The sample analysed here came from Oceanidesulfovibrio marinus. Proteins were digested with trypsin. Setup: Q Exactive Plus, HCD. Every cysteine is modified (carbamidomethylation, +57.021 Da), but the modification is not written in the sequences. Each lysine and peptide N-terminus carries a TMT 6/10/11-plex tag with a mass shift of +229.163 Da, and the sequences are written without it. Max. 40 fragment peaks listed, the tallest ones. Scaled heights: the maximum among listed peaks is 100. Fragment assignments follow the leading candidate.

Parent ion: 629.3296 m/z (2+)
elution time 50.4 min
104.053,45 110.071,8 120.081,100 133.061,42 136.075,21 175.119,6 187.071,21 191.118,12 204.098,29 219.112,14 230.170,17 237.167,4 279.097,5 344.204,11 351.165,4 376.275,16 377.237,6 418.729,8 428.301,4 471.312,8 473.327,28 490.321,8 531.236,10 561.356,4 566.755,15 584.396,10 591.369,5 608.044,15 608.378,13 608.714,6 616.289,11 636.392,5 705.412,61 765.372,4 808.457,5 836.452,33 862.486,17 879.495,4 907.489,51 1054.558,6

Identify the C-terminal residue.
Asparagine [N].

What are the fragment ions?
133.061: y1
204.098: y2
351.165: y3
377.237: b1
490.321: b2
591.369: b3
705.412: b4
836.452: b5
907.489: b6
1054.558: b7
187.071: y2-NH3
808.457: a5
879.495: a6
191.118: internal-AF-CO
219.112: internal-AF
104.053: imm(M)
120.081: imm(F)
230.170: intact tag

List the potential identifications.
{"FITNMAFAN": "very high, 99%"}

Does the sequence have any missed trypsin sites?
No site was missed.

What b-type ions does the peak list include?
b1, b2, b3, b4, b5, b6 and b7.